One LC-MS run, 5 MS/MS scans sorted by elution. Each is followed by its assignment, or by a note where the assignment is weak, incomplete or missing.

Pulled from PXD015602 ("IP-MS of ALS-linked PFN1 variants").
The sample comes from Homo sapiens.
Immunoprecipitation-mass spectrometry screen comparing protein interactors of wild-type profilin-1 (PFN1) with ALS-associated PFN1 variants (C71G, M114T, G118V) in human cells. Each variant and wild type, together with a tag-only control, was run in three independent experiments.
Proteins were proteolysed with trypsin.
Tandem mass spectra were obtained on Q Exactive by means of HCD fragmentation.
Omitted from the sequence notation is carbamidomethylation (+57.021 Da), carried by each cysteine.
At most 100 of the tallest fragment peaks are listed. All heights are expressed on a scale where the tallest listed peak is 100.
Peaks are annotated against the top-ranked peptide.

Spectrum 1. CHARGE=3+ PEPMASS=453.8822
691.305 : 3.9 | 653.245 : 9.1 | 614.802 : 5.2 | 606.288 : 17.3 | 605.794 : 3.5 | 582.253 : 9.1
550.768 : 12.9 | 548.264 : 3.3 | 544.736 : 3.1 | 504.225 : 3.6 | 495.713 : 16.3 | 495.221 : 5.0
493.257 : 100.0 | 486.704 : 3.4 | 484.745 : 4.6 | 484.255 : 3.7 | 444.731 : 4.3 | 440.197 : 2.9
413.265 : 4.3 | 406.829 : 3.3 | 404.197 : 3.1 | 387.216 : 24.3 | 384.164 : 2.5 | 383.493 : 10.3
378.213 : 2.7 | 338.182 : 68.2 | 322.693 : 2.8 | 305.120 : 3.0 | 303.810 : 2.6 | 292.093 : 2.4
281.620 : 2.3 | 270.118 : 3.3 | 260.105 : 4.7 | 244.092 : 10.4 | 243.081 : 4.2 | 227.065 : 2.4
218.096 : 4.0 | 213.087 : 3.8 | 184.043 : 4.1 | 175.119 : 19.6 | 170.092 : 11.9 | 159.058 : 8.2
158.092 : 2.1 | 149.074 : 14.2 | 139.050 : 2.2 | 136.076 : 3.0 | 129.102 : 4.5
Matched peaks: y1 +R (175.119) | y5(2+) (322.693) | y6(2+) +E (387.216) | y7(2+) +D (444.731) | y8(2+) +P (493.257) | y9(2+) +D (550.768) | y10(2+) +Q (614.802) | b2 +MQ (260.105) | y1-17 (158.092) | y6-18(2+) (378.213) | y8-18(2+) (484.255) | y8-17(2+) (484.745) | y10-18(2+) (605.794) | y10-17(2+) (606.288) | b2-17 (243.081) | int DP (213.087) | int QD (244.092)
Likeliest peptide: MQDPDEEALRR, probability 0.99
Share of listed intensity explained: 51%
Bonds covered: 7 of 10
Stretches of unproven order: E7-R10

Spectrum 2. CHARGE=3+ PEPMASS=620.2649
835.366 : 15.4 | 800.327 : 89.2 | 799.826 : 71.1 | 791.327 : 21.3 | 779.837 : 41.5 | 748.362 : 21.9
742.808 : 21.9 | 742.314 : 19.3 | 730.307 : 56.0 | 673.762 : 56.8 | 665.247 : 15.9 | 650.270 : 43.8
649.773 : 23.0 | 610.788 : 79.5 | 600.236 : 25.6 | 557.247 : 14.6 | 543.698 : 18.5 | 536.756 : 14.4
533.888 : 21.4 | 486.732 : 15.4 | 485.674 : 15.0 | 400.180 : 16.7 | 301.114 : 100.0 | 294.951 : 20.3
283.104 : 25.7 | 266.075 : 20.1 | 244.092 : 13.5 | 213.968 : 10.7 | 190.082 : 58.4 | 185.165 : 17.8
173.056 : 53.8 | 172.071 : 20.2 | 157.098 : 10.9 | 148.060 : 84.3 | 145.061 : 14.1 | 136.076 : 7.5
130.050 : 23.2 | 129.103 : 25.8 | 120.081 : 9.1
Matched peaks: y1 +E (148.060) | y11(2+) (673.762) | y12(2+) +I (730.307) | y13(2+) +V (779.837) | b2 +DG (173.056) | b3 +Q (301.114) | b4 +V (400.180) | b13(2+) (742.314) | b14(2+) +D (799.826) | y1-18 (130.050) | y11-17(2+) (665.247) | b3-18 (283.104) | a2 (145.061) | int NE (244.092) | b14(2+) isotope (800.327)
Likeliest peptide: DGQVINETSQHHDDLE with a sodium ion in place of a proton (+21.982 Da) (unlocalised), probability 0.40

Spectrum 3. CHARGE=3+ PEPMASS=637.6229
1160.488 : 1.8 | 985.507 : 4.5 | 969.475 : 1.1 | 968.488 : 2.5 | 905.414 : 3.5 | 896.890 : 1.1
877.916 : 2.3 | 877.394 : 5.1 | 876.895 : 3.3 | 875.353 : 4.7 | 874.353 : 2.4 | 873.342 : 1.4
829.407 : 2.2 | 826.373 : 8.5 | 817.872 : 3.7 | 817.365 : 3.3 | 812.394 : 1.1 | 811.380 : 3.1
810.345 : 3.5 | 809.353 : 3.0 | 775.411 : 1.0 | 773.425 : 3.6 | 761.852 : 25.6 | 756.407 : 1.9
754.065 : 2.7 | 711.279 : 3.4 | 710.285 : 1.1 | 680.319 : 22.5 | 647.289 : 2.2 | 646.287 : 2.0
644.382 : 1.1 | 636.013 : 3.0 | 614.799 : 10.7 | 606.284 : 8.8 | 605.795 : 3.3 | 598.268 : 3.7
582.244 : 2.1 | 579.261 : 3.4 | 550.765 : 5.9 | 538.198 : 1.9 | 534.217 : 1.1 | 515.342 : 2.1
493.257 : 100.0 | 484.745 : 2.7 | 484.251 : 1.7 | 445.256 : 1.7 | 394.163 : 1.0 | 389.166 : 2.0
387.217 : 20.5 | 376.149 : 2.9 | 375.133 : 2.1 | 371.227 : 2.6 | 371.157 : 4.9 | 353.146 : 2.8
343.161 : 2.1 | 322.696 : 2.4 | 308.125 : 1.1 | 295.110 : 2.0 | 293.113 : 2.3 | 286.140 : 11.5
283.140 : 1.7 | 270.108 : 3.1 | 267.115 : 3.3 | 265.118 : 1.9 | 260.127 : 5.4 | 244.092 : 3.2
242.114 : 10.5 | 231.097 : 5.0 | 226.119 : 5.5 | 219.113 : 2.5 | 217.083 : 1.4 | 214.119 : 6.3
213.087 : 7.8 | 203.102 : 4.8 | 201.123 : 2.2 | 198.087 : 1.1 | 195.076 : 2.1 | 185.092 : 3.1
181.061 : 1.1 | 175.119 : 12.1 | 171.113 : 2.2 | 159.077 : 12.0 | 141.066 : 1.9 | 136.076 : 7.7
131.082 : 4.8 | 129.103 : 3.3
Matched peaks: y1 +R (175.119) | y4 +ALR (515.342) | y5 +E (644.382) | y5(2+) (322.696) | y6 +E (773.425) | y6(2+) (387.217) | y8 +PD (985.507) | y8(2+) (493.257) | y9(2+) +D (550.765) | y10(2+) +Q (614.799) | y12(2+) +FM[+15.9949] (761.852) | y13(2+) +E (826.373) | y14(2+) +T (876.895) | y15(2+) +G (905.414) | b2 +TG (159.077) | b3 +T (260.127) | b4 +E (389.166) | y6-17 (756.407) | y8-17 (968.488) | y8-18(2+) (484.251) | y8-17(2+) (484.745) | y10-18(2+) (605.795) | y10-17(2+) (606.284) | y13-18(2+) (817.365) | y15-17(2+) (896.890) | b2-18 (141.066) | b3-18 (242.114) | b4-18 (371.157) | a2 (131.082) | int DP-28 (185.092) | int TE-28 (203.102) | int DP (213.087) | int TE (231.097) | int QD (244.092) | int FM[+15.9949]-28 (267.115) | int FM[+15.9949] (295.110) | int FM[+15.9949]QD (538.198) | y13-18(2+) isotope (817.872) | y14(2+) isotope (877.394)
Likeliest peptide: TGTEFM[+15.9949]QDPDEEALRR, probability 0.99
Share of listed intensity explained: 68%
Bonds covered: 11 of 15
Stretches of unproven order: F5-M6, P9-D10, A13-R15

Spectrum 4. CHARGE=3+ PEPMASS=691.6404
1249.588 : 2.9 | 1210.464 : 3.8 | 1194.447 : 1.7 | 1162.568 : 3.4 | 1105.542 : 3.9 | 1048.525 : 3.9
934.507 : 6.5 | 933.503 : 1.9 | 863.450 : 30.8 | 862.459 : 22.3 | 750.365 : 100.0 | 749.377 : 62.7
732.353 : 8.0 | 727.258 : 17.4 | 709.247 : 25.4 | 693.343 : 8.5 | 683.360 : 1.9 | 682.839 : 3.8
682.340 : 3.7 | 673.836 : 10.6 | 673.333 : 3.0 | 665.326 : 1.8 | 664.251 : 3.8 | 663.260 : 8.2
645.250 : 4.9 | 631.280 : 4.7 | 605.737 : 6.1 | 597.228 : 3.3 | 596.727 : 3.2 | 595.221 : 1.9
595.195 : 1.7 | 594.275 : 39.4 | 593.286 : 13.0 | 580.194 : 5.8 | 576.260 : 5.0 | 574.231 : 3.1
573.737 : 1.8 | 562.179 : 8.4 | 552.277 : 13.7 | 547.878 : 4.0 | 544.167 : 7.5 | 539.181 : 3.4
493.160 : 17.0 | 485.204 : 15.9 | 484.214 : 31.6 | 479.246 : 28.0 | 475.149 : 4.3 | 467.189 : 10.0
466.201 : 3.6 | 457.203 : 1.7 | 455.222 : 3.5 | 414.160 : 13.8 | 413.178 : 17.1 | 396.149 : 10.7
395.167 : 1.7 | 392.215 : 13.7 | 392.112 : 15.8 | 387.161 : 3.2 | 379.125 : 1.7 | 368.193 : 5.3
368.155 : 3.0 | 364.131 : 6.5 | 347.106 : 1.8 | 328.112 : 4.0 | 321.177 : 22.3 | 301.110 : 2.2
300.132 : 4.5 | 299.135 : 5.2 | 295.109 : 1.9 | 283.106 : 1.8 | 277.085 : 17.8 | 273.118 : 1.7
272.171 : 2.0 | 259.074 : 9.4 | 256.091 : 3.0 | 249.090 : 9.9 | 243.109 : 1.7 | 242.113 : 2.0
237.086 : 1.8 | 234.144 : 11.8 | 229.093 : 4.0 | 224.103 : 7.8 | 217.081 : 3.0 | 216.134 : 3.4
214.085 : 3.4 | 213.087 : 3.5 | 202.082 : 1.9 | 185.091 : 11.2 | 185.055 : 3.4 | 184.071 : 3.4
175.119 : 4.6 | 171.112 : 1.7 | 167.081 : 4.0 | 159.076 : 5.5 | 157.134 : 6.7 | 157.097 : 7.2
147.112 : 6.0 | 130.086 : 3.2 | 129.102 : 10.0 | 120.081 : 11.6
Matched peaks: y1 +K (147.112) | y2 +S (234.144) | y3 +S (321.177) | y4 +A (392.215) | y5 +S (479.246) | y6 +N[+0.9840] (594.275) | y7 +V (693.343) | y8 +G (750.365) | y9 +I (863.450) | y11 +NA (1048.525) | y12 +G (1105.542) | y13 +G (1162.568) | y14 +S (1249.588) | y15(2+) +P (673.836) | b2 +M[+15.9949]E (277.085) | b3 +D (392.112) | b4 +T (493.160) | b5 +S (580.194) | b6 +F (727.258) | b12 (1210.464) | y1-18 (129.102) | y1-17 (130.086) | y2-18 (216.134) | y6-18 (576.260) | y8-18 (732.353) | y15-17(2+) (665.326) | b2-64 (213.087) | b2-18 (259.074) | b3-64 (328.112) | b4-18 (475.149) | b5-18 (562.179) | b6-64 (663.260) | b6-18 (709.247) | a2 (249.090) | int GV (157.097) | int SA (159.076) | int PS-18 (167.081) | int IG (171.112) | int SGG-18 (184.071) | int PS (185.091) | int SGG (202.082) | int DT (217.081) | int PSG-18 (224.103) | int GGN (229.093) | int PSG (242.113) | int GNA (243.109) | int PSGG (299.135) | int GGNA (300.132) | int PSGGN (413.178) | int PSGGNA (484.214) | imm(F) (120.081)
Likeliest peptide: M[+15.9949]EDTSFPSGGNAIGVN[+0.9840]SASSK, probability 0.95
Share of listed intensity explained: 66%
Bonds covered: 18 of 20
Stretches of unproven order: M1-E2, N11-A12

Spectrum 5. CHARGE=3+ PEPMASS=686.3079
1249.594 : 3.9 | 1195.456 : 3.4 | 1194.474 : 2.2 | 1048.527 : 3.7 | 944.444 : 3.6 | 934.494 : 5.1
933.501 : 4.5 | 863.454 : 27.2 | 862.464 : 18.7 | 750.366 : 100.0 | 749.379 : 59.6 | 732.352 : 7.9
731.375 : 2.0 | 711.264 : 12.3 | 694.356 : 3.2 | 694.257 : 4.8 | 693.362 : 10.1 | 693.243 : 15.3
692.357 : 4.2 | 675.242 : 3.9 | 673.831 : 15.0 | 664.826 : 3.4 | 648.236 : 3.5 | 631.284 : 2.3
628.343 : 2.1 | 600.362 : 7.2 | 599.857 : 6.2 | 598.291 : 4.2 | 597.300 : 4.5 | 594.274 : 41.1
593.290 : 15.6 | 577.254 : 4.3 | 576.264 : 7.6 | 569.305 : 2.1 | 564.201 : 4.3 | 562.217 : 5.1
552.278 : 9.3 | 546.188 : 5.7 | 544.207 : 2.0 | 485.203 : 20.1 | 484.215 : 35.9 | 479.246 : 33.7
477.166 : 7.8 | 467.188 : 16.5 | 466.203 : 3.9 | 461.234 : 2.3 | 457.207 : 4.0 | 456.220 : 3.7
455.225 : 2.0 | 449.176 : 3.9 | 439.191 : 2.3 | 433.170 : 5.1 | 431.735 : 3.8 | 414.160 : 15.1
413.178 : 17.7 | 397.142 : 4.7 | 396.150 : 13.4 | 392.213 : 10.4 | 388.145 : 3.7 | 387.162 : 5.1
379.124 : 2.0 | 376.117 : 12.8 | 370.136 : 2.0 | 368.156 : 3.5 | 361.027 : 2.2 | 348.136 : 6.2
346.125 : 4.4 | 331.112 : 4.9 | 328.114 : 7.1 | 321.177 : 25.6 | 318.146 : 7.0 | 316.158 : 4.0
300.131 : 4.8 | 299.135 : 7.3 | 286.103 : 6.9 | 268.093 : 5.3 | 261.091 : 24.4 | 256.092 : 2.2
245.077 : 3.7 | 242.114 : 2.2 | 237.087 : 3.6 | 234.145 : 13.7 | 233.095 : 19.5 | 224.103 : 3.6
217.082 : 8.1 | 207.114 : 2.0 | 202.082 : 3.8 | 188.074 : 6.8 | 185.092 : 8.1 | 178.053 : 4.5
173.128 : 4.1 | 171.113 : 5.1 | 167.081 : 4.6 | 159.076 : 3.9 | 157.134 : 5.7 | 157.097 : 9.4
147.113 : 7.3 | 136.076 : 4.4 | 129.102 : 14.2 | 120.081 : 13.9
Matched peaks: y1 +K (147.113) | y2 +S (234.145) | y3 +S (321.177) | y4 +A (392.213) | y5 +S (479.246) | y6 +N (593.290) | y7 +V (692.357) | y8 +G (749.379) | y9 +I (862.464) | y9(2+) (431.735) | y10 +A (933.501) | y11 +N[+0.9840] (1048.527) | y14 +SGG (1249.594) | y15(2+) +P (673.831) | b2 +ME (261.091) | b3 +D (376.117) | b4 +T (477.166) | b5 +S (564.201) | b6 +F (711.264) | b12 (1195.456) | y1-18 (129.102) | y5-18 (461.234) | y6-17 (576.264) | y8-18 (731.375) | y8-17 (732.352) | y15-18(2+) (664.826) | b5-18 (546.188) | a2 (233.095) | int SGG (202.082) | int PSG-18 (224.103) | int PSG (242.114) | int PSGG (299.135) | int EDT-18 (328.114) | int EDT (346.125) | int PSGGN[+0.9840] (414.160) | int PSGGN[+0.9840]A (485.203) | imm(F) (120.081)
Likeliest peptide: MEDTSFPSGGN[+0.9840]AIGVNSASSK, probability 0.95
Share of listed intensity explained: 45%
Bonds covered: 17 of 20
Stretches of unproven order: M1-E2, S8-G10